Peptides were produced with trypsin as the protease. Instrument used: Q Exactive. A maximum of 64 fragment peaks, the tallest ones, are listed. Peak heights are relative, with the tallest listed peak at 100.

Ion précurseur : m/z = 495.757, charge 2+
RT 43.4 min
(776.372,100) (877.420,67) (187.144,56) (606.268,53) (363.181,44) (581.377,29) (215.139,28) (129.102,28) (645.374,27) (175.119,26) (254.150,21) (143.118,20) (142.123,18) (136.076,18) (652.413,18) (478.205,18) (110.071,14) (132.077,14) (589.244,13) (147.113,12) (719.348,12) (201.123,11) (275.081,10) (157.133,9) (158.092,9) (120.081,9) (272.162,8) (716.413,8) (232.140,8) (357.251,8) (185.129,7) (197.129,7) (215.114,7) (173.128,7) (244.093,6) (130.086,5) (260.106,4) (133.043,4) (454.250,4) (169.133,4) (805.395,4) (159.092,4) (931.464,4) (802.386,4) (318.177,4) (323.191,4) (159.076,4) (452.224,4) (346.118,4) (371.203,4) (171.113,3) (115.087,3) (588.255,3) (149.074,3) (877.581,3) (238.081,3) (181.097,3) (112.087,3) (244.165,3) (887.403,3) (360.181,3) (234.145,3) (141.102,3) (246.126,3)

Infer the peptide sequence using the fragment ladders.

The neutral mass is 989.499 Da for the 2+ precursor at m/z 495.757.

From a start of water plus a proton (19.018), the y ions read from the C-terminal end:
y1 175.119: +156.101 = R
y2 232.140: +57.021 = G
y3 363.181: +131.041 = M
y4 478.205: +115.024 = D
y5 606.268: +128.063 = Q
y6 719.348: +113.080 = L/I
y7 776.372: +57.024 = G
y8 877.420: +101.048 = T
The gap from the last y ion to the whole peptide (MH+) is 113.09, which corresponds to L/I

b ions, from the N-terminus, starting at a proton (1.007):
b2 215.139: +214.132 = a gap, perhaps L/I + T
b3 272.162: +57.023 = G

Answer: the peptide is ITGIQDMGR, with calculated mass 989.496 Da. Telling L from I takes more than these masses.

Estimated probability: 99%
Ions assigned:
175.119,y1
232.140,y2
363.181,y3
478.205,y4
606.268,y5
719.348,y6
360.181,y6(2+)
776.372,y7
877.420,y8
215.139,b2
272.162,b3
158.092,y1-17
215.114,y2-17
588.255,y5-18
589.244,y5-17
197.129,b2-18
254.150,b3-18
187.144,a2
244.165,a3
143.118,int. GI-28
159.076,int. TG
171.113,int. GI
244.093,int. QD
112.087,imm(R-17)